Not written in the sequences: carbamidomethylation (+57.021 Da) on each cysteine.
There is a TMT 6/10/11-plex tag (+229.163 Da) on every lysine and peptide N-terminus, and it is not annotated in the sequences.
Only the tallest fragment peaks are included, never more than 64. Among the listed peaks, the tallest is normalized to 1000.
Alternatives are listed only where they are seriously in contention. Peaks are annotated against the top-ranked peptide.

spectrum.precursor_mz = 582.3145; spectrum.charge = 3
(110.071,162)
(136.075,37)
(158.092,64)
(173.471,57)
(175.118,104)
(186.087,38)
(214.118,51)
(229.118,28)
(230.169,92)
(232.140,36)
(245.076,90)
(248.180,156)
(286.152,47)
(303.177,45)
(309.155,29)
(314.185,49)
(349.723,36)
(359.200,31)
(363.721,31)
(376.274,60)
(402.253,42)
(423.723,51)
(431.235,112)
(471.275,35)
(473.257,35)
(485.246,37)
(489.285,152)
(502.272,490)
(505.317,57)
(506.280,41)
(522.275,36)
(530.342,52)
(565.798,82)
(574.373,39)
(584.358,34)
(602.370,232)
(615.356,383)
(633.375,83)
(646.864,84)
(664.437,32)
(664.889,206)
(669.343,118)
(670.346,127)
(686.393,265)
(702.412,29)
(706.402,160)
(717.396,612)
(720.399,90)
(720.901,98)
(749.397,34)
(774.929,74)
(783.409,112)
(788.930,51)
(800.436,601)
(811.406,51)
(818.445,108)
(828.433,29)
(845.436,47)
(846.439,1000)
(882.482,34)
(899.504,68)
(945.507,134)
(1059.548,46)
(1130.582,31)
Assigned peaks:
y1 +R	175.118
y2 +Q	303.177
y3 +Q	431.235
y4 +A	502.272
y5 +L	615.356
y6 +A	686.393
y7 +N	800.436
y8 +V	899.504
b2 +AT	402.253
b3 +S	489.285
b4 +L	602.370
b5 +D	717.396
b6 +E	846.439
b7 +V	945.507
b8 +N	1059.548
b9 +A	1130.582
y1-NH3	158.092
y2-NH3	286.152
y4-NH3	485.246
y7-NH3	783.409
y8-NH3	882.482
b3-H2O	471.275
b4-H2O	584.358
b6-H2O	828.433
a4	574.373
a6	818.445
int. NA	186.087
int. VN	214.118
int. LD	229.118
int. DE	245.076
tag ion	230.169
Putative IDs:
* ATSLDEVNALAQQR | 0.99
Mass error: -5.8 ppm
From protein: Acireductone dioxygenase (ADI1, G0S532)
Order not fixed by the main ion series: A1-T2

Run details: The sample comes from Thermochaetoides thermophila. Experimental condition: strain: CGMCC 3.17990; material: mycelium; medium: CCM medium; time: 3 days growth; temperature: 30, 50 and 55 °C mixed in one TMT set; fraction: 16. Protease: trypsin. Instrument used: Q Exactive Plus. Fragmentation used: HCD.